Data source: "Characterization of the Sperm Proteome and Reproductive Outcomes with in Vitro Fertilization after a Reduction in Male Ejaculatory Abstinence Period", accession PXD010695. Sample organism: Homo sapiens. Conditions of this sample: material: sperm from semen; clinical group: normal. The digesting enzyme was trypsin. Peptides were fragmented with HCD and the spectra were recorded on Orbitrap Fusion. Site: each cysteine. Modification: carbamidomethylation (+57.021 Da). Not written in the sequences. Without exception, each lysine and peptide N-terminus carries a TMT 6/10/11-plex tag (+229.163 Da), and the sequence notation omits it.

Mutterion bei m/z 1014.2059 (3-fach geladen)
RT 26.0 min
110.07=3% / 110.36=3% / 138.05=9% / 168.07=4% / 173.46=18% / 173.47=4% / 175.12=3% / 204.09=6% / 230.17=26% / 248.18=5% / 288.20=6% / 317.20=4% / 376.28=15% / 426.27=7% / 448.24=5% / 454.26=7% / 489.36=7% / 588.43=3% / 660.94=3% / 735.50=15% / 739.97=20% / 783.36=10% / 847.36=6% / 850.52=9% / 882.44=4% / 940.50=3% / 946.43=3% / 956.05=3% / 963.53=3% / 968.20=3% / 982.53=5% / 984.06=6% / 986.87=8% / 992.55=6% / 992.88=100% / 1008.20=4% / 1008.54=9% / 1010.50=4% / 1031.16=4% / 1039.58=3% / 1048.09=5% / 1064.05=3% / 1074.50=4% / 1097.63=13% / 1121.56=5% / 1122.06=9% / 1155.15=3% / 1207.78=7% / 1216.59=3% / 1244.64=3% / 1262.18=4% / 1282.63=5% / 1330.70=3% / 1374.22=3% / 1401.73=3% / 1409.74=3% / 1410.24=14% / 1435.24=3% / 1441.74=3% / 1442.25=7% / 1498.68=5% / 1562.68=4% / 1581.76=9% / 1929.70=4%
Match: SHM[+15.9949]MDVQGSTQDSAIKDFVLK
Est. probability: 55%
Alternative assignments: SHMM[+15.9949]DVQGSTQDSAIKDFVLK 45%
Localization is not certain.
From protein: Protein disulfide-isomerase A4 (PDIA4, P13667)
Protein positions: 371-391
Matched peaks (top candidate): y1 +K at 376.28, y2 +L at 489.36, y3 +V at 588.43, y4 +F at 735.50, y5 +D at 850.52, y6 +K at 1207.78, y7++ +I at 660.94, y9++ +SA at 739.97, y14++ at 984.06, y15++ +Q at 1048.09, y16++ +V at 1097.63, y17++ +D at 1155.15, b1 +S at 317.20, b2 +H at 454.26, b5 +M[+15.9949]MD at 847.36, b6 +V at 946.43, b7 +Q at 1074.50, b12 at 1562.68, y15-NH3++ at 1039.58, b5-CH4SO at 783.36, b6-CH4SO at 882.44, b7-CH4SO at 1010.50, b12-CH4SO at 1498.68, a2 at 426.27, prec-CH4SO+++ at 992.88, prec-H2O+++ at 1008.20, prec-NH3+++ at 1008.54, imm. H at 110.07, intact tag at 230.17